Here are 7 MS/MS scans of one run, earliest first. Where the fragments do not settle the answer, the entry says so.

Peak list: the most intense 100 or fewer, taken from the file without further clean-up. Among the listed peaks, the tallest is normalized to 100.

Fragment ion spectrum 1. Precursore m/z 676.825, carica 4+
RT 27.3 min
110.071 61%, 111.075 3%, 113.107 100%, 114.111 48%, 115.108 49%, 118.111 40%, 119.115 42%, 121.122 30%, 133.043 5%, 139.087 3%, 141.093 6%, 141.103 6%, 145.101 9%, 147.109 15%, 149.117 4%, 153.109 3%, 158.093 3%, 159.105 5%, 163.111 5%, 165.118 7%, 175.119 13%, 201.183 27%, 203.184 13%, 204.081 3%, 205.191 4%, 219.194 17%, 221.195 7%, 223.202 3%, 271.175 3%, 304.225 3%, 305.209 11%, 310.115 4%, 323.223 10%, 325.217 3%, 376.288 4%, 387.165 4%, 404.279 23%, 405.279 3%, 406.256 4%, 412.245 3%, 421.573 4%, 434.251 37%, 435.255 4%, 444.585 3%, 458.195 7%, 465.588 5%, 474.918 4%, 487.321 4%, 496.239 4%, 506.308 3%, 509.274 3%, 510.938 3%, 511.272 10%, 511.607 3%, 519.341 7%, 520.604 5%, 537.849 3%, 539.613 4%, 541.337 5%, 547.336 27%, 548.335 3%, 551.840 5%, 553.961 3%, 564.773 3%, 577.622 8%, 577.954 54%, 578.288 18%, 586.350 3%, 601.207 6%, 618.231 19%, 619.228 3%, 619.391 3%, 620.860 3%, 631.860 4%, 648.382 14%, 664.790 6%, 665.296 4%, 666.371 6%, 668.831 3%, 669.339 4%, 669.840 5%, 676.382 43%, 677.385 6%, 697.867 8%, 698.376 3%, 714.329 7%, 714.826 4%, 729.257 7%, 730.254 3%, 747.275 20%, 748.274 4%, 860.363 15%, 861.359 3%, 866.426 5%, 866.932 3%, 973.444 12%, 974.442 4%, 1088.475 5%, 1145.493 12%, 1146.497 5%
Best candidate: [+304.2054]-VHK[+304.2054]EC[+57.0215]C[+57.0215]HGDLLEC[+57.0215]ADD[-18.0106]R (confidence 50%) or [+304.2054]-VHK[+304.2054]EC[+57.0215]C[+57.0215]HGDLLEC[+57.0215]AD[-18.0106]DR (confidence 35%)
Assignments, taking the likeliest candidate:
110.071: Imm-H
111.075: Imm-H M+1
113.107: reporter ion
114.111: reporter ion
115.108: reporter ion
118.111: reporter ion
119.115: reporter ion
121.122: reporter ion
133.043: Imm-C(cam)
158.093: y1-NH3
175.119: y1
271.175: b2^2+
305.209: cleaved tag
310.115: HGD internal
325.217: b3^3+
376.288: a1
387.165: y3
404.279: b1
405.279: b1 M+1
421.573: b5^3+
458.195: y4
474.918: b6^3+
487.321: b3^2+
520.604: b7^3+
539.613: b8^3+
541.337: b2
551.840: b4^2+
577.954: b9^3+
578.288: b9^3+ M+1
601.207: y5-NH3
618.231: y5
631.860: b5^2+
729.257: y6-H2O
730.254: y6-H2O M+1
747.275: y6
748.274: y6 M+1
860.363: y7
861.359: y7 M+1
866.426: b9^2+
866.932: b9^2+ M+1
973.444: y8
974.442: y8 M+1
1088.475: y9
1145.493: y10
1146.497: y10 M+1

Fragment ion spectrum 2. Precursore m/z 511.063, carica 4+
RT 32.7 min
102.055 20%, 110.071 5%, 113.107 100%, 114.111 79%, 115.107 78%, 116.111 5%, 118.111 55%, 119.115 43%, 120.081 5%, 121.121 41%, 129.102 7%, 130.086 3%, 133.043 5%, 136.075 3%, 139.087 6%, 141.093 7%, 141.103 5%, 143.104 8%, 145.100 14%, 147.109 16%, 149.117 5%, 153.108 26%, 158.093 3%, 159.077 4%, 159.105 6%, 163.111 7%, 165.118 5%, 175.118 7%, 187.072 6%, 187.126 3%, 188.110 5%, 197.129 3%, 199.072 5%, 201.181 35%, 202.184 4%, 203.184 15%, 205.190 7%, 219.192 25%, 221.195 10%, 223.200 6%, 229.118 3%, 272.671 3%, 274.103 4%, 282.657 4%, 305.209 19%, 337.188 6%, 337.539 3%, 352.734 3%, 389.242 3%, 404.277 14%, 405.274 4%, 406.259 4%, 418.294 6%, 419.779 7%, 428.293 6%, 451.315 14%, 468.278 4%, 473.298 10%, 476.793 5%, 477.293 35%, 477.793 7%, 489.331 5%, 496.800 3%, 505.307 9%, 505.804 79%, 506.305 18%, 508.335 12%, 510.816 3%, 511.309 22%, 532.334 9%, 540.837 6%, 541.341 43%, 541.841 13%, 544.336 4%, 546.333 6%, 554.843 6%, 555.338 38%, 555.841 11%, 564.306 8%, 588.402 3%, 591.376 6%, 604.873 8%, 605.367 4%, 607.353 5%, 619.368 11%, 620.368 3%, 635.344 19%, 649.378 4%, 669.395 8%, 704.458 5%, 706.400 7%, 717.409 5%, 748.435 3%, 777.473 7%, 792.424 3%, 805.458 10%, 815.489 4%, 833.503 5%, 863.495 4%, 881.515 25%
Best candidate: [+304.2054]-TK[+304.2054]DGVVEIT[-18.0106]GK[+304.2054] (confidence 90%)
Calculated monoisotopic mass: 2040.2347 Da
Order taken from the database: none
Assignments:
102.055: Imm-E
113.107: reporter ion
114.111: reporter ion
115.107: reporter ion
116.111: reporter ion
118.111: reporter ion
119.115: reporter ion
121.121: reporter ion
305.209: cleaved tag
352.734: y4^2+
406.259: b1
419.779: b2^2+
451.315: y1
477.293: b3^2+
477.793: b3^2+ M+1
496.800: b4-H2O^2+
505.804: b4^2+
506.305: b4^2+ M+1
508.335: y2
546.333: b5-H2O^2+
555.338: b5^2+
555.841: b5^2+ M+1
591.376: y3
604.873: b6^2+
669.395: b7^2+
704.458: y4
815.489: y5-H2O
833.503: y5

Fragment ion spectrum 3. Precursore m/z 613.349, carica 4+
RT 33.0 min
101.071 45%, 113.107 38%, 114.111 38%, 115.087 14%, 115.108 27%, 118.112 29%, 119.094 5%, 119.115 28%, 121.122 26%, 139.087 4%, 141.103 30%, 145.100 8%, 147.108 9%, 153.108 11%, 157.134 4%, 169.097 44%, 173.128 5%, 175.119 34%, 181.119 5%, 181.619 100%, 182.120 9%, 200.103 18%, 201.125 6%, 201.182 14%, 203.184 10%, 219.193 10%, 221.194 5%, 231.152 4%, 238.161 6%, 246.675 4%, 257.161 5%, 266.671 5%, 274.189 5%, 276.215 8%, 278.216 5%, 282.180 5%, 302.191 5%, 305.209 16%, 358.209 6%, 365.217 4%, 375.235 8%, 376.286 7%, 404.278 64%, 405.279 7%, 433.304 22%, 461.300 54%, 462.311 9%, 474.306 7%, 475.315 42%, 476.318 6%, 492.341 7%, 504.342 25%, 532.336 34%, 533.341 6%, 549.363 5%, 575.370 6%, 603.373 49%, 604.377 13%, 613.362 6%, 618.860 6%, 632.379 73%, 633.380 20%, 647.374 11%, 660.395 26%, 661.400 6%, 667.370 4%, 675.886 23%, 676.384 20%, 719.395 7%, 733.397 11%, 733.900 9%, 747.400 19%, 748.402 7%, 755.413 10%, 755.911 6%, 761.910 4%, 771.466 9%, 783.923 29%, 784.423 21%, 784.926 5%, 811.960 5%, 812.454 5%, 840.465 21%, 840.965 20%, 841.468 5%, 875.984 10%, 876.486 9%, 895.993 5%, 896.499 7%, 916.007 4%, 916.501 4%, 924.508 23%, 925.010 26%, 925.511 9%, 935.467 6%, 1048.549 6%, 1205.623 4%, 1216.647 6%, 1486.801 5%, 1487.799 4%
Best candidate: [+304.2054]-VAQPAITD[+57.0215]NK[+304.2054]DGTVTVR (confidence 55%) or [+304.2054]-VAQPAITDNK[+304.2054]D[+57.0215]GTVTVR (confidence 15%)
Assignments, taking the likeliest candidate:
101.071: Imm-Q
113.107: reporter ion
114.111: reporter ion
115.108: reporter ion
118.112: reporter ion
119.115: reporter ion
121.122: reporter ion
175.119: y1
257.161: y2-NH3
274.189: y2
282.180: PAI internal
358.209: y3-NH3
375.235: y3
376.286: a1
404.278: b1
405.279: b1 M+1
474.306: y4
475.315: b2
476.318: b2 M+1
603.373: b3
604.377: b3 M+1
632.379: y6
633.380: y6 M+1
647.374: y9^2+
719.395: D[+57.0215]NK[+304.2054] internal
733.397: y10^2+
733.900: y10^2+ M+1
747.400: y7
748.402: y7 M+1
771.466: b5
783.923: y11^2+
784.423: y11^2+ M+1
784.926: y11^2+ M+2
840.465: y12^2+
840.965: y12^2+ M+1
841.468: y12^2+ M+2
875.984: y13^2+
876.486: y13^2+ M+1
916.007: y14-NH3^2+
916.501: y14-NH3^2+ M+1
924.508: y14^2+
925.010: y14^2+ M+1
925.511: y14^2+ M+2

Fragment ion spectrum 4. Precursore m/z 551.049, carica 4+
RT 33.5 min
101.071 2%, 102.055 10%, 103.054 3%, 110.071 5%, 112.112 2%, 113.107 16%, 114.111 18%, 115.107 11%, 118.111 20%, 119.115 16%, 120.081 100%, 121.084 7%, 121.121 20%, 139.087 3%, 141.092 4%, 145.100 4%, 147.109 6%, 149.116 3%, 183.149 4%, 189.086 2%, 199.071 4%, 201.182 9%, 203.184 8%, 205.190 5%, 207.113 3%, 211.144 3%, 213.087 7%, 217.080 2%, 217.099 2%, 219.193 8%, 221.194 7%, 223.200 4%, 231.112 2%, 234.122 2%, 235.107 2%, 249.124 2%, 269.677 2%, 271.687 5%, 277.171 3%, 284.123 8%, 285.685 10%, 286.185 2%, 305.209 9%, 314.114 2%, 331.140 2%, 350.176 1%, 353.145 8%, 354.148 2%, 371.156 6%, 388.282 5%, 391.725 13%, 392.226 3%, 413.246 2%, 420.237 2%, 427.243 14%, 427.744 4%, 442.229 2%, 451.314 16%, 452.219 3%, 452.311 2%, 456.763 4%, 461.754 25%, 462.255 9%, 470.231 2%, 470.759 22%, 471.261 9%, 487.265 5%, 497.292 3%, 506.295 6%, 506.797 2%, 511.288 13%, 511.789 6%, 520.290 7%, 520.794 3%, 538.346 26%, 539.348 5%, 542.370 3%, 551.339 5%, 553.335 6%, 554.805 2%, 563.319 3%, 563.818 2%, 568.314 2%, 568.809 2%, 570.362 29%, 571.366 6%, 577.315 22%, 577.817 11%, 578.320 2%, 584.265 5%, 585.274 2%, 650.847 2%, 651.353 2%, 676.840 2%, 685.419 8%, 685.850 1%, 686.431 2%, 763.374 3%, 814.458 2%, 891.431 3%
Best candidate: K[+304.2054]HPDASVNFSEFSK[+304.2054] (confidence 65%) or [+304.2054]-KHPDASVNFSEFSK[+304.2054] (confidence 35%)
Assignments, taking the likeliest candidate:
102.055: Imm-E
110.071: Imm-H
113.107: reporter ion
114.111: reporter ion
115.107: reporter ion
118.111: reporter ion
119.115: reporter ion
121.121: reporter ion
189.086: SE-CO internal
199.071: SE-H2O internal
207.113: FS-CO internal
213.087: PD internal
217.080: SE internal
235.107: FS internal
269.677: y2^2+
277.171: b2-NH3^2+
284.123: PDA internal
285.685: b2^2+
286.185: b2^2+ M+1
305.209: cleaved tag
371.156: PDAS internal
391.725: b4^2+
392.226: b4^2+ M+1
427.243: b5^2+
427.744: b5^2+ M+1
451.314: y1
461.754: b6-H2O^2+
462.255: b6-H2O^2+ M+1
470.759: b6^2+
471.261: b6^2+ M+1
511.288: b7-H2O^2+
511.789: b7-H2O^2+ M+1
520.290: b7^2+
520.794: b7^2+ M+1
538.346: y2
539.348: y2 M+1
542.370: a2
553.335: b2-NH3
568.314: b8-H2O^2+
570.362: b2
571.366: b2 M+1
577.315: b8^2+
577.817: b8^2+ M+1
578.320: b8^2+ M+2
584.265: PDASVN internal
585.274: PDASVN internal M+1
650.847: b9^2+
651.353: b9^2+ M+1
685.419: y3
685.850: b10-NH3^2+
814.458: y4

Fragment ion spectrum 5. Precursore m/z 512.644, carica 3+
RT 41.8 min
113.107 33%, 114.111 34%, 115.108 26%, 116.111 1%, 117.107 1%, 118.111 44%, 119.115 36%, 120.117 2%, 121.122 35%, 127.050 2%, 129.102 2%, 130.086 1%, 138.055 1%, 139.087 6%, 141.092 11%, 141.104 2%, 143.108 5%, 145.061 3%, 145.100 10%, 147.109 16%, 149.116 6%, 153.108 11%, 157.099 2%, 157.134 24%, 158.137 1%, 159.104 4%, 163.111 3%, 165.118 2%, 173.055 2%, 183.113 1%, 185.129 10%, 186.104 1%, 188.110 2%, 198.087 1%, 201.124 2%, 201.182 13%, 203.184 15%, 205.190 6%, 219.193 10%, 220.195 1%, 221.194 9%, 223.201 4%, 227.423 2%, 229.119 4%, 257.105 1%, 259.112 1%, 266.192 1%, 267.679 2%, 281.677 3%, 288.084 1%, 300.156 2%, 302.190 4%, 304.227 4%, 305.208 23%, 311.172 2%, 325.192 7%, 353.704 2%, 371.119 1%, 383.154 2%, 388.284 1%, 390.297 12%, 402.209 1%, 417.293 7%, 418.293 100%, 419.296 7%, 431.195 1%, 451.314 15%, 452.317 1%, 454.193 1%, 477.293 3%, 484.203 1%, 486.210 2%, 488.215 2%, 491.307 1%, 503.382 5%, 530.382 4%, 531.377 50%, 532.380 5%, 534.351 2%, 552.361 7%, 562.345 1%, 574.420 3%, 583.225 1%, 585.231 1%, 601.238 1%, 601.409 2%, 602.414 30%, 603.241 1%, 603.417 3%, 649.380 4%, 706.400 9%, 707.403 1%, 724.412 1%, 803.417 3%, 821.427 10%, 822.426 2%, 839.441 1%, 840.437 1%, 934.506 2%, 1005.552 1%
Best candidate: not identified

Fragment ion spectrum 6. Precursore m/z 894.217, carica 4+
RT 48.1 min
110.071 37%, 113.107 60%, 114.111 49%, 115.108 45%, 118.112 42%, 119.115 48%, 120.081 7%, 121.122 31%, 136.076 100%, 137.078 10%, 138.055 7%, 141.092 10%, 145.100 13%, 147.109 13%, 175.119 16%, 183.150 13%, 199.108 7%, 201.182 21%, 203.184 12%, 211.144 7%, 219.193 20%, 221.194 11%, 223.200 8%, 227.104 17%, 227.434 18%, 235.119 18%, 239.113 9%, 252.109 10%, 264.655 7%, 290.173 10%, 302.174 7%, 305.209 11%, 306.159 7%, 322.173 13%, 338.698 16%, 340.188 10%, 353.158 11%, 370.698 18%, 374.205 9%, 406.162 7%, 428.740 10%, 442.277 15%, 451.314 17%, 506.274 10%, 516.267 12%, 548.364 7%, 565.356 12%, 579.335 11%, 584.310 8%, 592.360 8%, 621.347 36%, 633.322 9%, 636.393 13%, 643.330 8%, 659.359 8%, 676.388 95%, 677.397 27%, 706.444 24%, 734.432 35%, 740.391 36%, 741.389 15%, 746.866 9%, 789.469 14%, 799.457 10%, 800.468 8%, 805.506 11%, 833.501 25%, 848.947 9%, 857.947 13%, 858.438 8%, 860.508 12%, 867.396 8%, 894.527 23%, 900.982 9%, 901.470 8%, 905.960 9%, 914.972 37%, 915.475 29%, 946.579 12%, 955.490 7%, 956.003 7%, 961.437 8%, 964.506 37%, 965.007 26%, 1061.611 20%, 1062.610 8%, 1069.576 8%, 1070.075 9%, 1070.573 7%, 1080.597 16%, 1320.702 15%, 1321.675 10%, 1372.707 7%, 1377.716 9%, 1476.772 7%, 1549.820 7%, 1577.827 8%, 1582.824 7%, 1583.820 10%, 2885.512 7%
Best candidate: unassigned

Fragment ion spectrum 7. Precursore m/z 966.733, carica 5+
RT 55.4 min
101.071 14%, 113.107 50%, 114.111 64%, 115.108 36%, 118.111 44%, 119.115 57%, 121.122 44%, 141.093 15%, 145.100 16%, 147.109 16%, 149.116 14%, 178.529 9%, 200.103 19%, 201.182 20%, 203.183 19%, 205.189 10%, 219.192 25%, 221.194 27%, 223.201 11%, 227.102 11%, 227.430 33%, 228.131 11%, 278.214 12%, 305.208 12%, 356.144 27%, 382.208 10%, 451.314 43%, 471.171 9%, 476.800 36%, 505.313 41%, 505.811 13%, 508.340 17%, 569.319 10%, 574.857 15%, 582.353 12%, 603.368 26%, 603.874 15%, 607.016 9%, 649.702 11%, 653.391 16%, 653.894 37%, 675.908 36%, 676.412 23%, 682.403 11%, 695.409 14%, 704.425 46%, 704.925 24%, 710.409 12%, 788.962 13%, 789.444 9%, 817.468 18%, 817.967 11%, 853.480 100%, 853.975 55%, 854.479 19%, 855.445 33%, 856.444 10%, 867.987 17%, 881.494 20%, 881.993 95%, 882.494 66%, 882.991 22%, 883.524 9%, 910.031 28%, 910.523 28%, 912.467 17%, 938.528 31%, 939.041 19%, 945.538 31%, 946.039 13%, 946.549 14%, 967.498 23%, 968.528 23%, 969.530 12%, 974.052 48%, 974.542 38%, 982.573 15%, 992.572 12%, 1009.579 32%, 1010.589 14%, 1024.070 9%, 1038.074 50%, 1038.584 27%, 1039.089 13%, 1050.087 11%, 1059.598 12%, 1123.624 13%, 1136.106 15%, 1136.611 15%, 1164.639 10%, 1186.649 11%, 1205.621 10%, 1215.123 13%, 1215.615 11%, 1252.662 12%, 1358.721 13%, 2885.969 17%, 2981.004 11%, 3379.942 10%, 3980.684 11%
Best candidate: none found

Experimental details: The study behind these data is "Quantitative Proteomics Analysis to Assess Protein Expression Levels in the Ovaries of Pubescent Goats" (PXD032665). The material is from Capra hircus. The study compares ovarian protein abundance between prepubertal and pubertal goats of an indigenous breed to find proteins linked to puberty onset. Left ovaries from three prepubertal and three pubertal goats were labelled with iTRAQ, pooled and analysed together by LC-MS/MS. The protein sample was treated with trypsin for digestion. Acquisition instrument: Q Exactive HF.